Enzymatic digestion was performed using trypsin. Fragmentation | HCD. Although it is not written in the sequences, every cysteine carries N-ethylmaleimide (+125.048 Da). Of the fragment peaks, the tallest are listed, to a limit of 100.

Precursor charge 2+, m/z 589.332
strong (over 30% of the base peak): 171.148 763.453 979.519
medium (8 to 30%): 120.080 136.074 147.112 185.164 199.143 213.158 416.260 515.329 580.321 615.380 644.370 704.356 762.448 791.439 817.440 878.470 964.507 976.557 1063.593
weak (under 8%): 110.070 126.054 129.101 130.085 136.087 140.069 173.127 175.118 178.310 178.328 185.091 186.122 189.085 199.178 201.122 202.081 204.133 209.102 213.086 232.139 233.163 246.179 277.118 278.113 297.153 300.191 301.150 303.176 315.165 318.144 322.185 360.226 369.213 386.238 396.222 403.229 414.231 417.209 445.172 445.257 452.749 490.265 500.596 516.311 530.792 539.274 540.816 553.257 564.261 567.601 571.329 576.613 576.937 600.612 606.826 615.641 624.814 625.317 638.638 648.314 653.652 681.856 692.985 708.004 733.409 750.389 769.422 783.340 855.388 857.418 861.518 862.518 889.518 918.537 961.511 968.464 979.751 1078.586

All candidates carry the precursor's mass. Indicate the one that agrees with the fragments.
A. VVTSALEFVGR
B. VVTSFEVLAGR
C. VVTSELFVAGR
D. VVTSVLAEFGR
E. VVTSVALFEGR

Which one? B, VVTSFEVLAGR.

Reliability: 0.99
Peak labels:
979.519,y9
171.148,a2
878.470,y8
199.143,b2
791.439,y7
644.370,y6
580.321,p-H2O++
185.164,internal-VL-CO
515.329,y5
120.080,immonium F
416.260,y4
213.158,internal-VL
303.176,y3
369.213,b4-H2O
300.191,b3
232.139,y2
1078.586,y10
490.265,y9++
175.118,y1
530.792,y10-H2O++
961.511,y9-H2O
189.085,internal-TS
277.118,internal-FE
396.222,y7++
Probable co-eluting peptide: LSNVFVIGAGAK [z=2] - y1 147.112, b2 201.122, b3 315.165, y5 403.229, b4 414.231, y6 516.311, y7 615.380, y8 762.448, y9 861.518